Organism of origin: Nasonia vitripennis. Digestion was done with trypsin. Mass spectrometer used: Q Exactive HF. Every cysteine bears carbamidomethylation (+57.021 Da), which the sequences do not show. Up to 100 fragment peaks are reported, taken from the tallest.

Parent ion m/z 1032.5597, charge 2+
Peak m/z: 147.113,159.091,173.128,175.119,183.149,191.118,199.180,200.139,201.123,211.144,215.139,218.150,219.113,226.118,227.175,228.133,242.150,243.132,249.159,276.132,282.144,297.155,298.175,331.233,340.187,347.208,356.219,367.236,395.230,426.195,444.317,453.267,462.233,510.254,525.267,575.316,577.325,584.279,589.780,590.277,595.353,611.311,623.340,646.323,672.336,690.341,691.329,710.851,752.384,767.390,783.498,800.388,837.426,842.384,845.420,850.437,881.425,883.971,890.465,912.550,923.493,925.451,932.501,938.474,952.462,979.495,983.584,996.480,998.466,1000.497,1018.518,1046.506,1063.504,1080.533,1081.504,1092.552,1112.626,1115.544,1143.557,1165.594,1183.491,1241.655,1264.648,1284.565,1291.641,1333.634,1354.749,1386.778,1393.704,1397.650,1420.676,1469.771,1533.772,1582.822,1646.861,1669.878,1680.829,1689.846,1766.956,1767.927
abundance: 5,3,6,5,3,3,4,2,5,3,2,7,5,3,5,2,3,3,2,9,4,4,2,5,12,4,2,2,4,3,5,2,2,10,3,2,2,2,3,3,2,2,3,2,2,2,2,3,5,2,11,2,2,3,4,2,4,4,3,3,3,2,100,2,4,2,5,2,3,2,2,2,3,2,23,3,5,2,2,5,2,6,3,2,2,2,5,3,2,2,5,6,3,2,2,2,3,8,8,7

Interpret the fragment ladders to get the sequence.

Converting the precursor at m/z 1032.5597 (2+) to neutral mass gives 2063.105 Da.

The y ions, taken from the C-terminus, build up from water plus a proton (19.018):
y1 147.113: +128.095 = K
y2 218.150: +71.037 = A
y3 331.233: +113.083 = L/I
y4 444.317: +113.084 = L/I
y ion 783.498: +339.181 = an open gap
y ion 912.550: +129.052 = E
y ion 983.584: +71.034 = A
y ion 1112.626: +129.042 = E
y ion 1241.655: +129.029 = E
y ion 1354.749: +113.094 = L/I
y ion 1469.771: +115.022 = D
y ion 1669.878: +200.107 = maybe L/I + S, or T + V; order not shown
The whole peptide (MH+) lies 394.23 above the last y ion, matching an open gap

b series | from N-terminus | start H+ (1.007):
b2 201.123: +200.116 = maybe L/I + S, or T + V; order not shown
b3 298.175: +97.052 = P
b4 395.230: +97.055 = P
b6 595.353: +200.123 = maybe L/I + S, or T + V; order not shown

Putting the steps together: {200.116}PP{200.123}DLEEAE{339.181}LLAK. This is not a full sequence. Mass does not tell L from I, so L stands for either.

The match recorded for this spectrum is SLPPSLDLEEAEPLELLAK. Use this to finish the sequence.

200.116 = SL (calculated 200.116)
200.123 = SL (calculated 200.116)
339.181 = PLE (calculated 339.179)
Calculated mass 2063.104 Da; observed 2063.105 Da.

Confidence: secure, 99%
Labelled peaks: 147.113 y1 | 173.128 a2 | 183.149 internal-LP-CO | 199.180 internal-LL-CO | 200.139 y2-H2O | 201.123 b2 | 211.144 internal-LP | 215.139 internal-LE-CO | 218.150 y2 | 227.175 internal-LL | 243.132 internal-LE | 282.144 internal-PPS | 298.175 b3 | 331.233 y3 | 340.187 internal-EPL | 356.219 internal-LEL | 367.236 a4 | 395.230 b4 | 444.317 y4 | 453.267 internal-PLEL | 510.254 internal-PPSLD | 577.325 b6-H2O | 595.353 b6 | 623.340 internal-PPSLDL | 783.498 y7 | 883.971 y16^2 | 912.550 y8 | 923.493 y17-H2O^2 | 932.501 y17^2 | 983.584 y9 | 1112.626 y10 | 1241.655 y11 | 1354.749 y12 | 1469.771 y13 | 1669.878 y15 | 1766.956 y16
Probably co-isolated: AFGVPAQEVFQTVDLWEK (2+, m/z 1032.52): 219.113 b2 | 276.132 b3 | 462.233 y3 | 575.316 y4 | 690.341 y5 | 800.388 b8 | 890.465 y7 | 1018.518 y8 | 1165.594 y9 | 1264.648 y10 | 1393.704 y11 | 1689.846 y14